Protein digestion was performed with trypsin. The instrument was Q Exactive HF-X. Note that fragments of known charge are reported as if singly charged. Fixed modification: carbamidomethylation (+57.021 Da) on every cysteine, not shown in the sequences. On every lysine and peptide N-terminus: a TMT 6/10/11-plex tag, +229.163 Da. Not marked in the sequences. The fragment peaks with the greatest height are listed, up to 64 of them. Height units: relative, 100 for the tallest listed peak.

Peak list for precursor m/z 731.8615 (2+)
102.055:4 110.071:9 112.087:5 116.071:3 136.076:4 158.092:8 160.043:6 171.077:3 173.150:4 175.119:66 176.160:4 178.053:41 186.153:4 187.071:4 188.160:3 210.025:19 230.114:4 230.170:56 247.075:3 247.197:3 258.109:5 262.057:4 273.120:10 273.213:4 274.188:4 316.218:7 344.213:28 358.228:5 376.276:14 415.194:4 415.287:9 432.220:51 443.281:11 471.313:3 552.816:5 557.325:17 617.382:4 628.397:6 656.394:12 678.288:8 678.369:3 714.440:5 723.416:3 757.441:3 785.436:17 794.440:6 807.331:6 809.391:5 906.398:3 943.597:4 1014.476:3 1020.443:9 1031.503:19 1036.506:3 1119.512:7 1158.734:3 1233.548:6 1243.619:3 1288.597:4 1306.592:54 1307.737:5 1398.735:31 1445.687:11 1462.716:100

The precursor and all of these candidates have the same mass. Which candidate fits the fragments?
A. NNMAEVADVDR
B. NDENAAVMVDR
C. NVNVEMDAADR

Final answer: C, NVNVEMDAADR. b and y ions that find a matching peak: 4 for A, 4 for B and 14 for C.

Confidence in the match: 0.99
Peak identities: Imm-E = 102.055; Imm-R-NH3 = 112.087; y(1)-NH3 = 158.092; y(1) = 175.119; whole tag = 230.170; internal DAA = 258.109; y(2)-NH3 = 273.120; a(1) = 316.218; b(1) = 344.213; y(4)-NH3 = 415.194; a(2) = 415.287; y(4) = 432.220; b(2) = 443.281; b(3) = 557.325; a(4) = 628.397; b(4) = 656.394; y(6) = 678.288; a(5) = 757.441; b(5) = 785.436; y(7) = 807.331; y(8) = 906.398; b(7)-NH3 = 1014.476; y(9) = 1020.443; b(7) = 1031.503; y(10) = 1119.512; b(10) = 1288.597; prec = 1462.716